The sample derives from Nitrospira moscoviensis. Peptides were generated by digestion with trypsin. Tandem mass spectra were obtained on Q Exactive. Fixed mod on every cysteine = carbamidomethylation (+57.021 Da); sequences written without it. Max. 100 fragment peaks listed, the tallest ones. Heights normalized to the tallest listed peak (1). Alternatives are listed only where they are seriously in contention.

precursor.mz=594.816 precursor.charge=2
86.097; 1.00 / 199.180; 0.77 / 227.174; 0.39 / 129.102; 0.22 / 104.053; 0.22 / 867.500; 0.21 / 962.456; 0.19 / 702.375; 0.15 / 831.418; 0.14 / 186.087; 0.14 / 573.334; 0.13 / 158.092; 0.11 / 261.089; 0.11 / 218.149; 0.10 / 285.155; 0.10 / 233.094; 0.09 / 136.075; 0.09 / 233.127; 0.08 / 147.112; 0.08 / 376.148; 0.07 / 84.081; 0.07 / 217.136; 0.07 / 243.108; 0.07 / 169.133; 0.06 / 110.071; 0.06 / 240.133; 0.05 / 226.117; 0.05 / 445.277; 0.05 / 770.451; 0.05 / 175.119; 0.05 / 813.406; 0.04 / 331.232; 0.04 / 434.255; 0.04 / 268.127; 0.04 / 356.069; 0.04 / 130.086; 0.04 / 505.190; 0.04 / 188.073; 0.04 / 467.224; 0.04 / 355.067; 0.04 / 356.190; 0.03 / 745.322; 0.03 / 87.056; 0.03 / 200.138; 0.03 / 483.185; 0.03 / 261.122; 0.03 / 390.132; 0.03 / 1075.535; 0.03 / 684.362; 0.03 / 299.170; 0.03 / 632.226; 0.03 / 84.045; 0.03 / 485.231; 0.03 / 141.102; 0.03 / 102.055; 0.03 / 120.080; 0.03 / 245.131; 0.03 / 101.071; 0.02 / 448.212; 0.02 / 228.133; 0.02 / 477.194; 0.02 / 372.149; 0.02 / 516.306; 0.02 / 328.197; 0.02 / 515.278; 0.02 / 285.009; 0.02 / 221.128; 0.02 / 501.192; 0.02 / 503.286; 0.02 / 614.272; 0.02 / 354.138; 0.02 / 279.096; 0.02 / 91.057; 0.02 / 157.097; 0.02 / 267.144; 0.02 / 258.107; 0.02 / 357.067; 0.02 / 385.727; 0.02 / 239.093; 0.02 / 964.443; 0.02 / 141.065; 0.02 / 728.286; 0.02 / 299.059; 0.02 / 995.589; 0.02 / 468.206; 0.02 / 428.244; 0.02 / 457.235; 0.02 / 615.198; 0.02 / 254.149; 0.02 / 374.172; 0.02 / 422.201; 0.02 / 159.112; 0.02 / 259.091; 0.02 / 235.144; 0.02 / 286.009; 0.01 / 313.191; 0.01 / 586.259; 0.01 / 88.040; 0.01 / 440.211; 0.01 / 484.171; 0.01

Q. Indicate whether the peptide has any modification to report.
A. No modification to report.

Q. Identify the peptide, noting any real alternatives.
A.
1. LLMEEGANIAK, probability 99%

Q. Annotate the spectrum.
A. imm E-H2O at 84.045; imm K-NH3 at 84.081; imm L/I at 86.097; imm N at 87.056; imm E at 102.055; imm M at 104.053; y1-H2O at 129.102; y1-NH3 at 130.086; y1 at 147.112; internal AN-CO at 158.092; internal AN at 186.087; a2 at 199.180; y2-H2O at 200.138; internal LM-CO at 217.136; y2 at 218.149; b2 at 227.174; internal NI at 228.133; internal ME-CO at 233.094; internal GAN at 243.108; internal LM at 245.131; internal EGA at 258.107; internal EE at 259.091; internal ME at 261.089; internal ANI at 299.170; y3 at 331.232; internal GANI at 356.190; internal EGAN at 372.149; internal LME at 374.172; internal MEE at 390.132; y4-NH3 at 428.244; y4 at 445.277; y5 at 516.306; y6 at 573.334; y7-H2O at 684.362; y7 at 702.375; y8-H2O at 813.406; y8 at 831.418; y9 at 962.456; y10 at 1075.535

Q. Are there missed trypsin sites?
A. Missed sites: 0.

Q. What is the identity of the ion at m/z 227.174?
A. For m/z 227.174, the assignment is b2: the first 2 residues (LL), charge 1+.